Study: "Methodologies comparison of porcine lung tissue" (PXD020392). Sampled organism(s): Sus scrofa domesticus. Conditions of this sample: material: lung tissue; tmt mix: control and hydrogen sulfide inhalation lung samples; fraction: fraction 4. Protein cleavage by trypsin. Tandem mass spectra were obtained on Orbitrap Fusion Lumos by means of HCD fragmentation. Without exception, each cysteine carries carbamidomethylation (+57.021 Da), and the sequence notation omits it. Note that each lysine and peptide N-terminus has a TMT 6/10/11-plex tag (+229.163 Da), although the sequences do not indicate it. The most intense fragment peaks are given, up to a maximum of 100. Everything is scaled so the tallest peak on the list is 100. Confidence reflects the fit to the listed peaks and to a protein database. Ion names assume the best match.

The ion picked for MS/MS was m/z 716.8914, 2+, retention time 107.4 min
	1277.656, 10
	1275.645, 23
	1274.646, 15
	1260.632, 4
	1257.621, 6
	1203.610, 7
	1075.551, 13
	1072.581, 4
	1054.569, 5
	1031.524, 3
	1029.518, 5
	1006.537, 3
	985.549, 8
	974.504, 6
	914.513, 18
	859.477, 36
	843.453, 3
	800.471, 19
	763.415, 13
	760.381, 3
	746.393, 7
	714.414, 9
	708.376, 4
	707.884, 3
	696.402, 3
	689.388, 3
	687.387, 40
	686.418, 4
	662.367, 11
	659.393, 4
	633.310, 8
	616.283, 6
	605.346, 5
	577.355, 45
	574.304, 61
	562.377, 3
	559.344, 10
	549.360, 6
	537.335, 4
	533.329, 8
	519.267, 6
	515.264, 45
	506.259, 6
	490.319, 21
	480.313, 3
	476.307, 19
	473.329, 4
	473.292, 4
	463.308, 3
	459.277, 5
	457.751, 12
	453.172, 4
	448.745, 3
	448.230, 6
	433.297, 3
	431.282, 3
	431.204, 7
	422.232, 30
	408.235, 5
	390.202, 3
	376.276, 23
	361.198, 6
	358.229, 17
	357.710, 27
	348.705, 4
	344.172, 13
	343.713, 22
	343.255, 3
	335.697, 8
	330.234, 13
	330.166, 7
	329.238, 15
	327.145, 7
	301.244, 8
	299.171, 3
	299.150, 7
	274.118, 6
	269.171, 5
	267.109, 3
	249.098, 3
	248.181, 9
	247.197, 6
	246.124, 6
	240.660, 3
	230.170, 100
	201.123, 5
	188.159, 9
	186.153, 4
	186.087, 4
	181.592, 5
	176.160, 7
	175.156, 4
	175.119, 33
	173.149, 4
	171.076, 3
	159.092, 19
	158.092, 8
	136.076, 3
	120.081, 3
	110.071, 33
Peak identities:
| m/z | ion |
|---|---|
| 158.09 | y1-NH3 |
| 159.09 | immonium W |
| 175.12 | y1 |
| 230.17 | intact tag |
| 299.17 | int. INA |
| 330.17 | int. TDI |
| 330.23 | a1 |
| 344.17 | y2-NH3 |
| 358.23 | b1 |
| 361.20 | y2 |
| 431.20 | y3-NH3 |
| 431.28 | a2 |
| 448.23 | y3 |
| 459.28 | b2 |
| 519.27 | y4 |
| 574.30 | b3 |
| 616.28 | y5-NH3 |
| 633.31 | y5 |
| 659.39 | a4 |
| 687.39 | b4 |
| 707.88 | prec-H2O(2+) |
| 708.38 | prec-NH3(2+) |
| 746.39 | y6 |
| 800.47 | b5 |
| 859.48 | y7 |
| 914.51 | b6 |
| 974.50 | y8 |
| 985.55 | b7 |
| 1054.57 | b8-H2O |
| 1072.58 | b8 |
| 1075.55 | y9 |
Peptide: QTDIINASWR 99%
Calculated mass: 1431.7673 Da; Precursor mass error: +0.6 ppm; Intensity explained: 44%; Bond coverage: 9 of 9; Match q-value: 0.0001; Residues the ladder does not order: none
Further peaks fit a co-eluting peptide: VFTHEADLSGVTGDNK/3 at m/z 716.72, with y1 376.28, b2 476.31, y2 490.32, b3 577.36, y3 605.35, y4 662.37, b4 714.41, y5 763.42, b5 843.45, y8 1006.54, b7 1029.52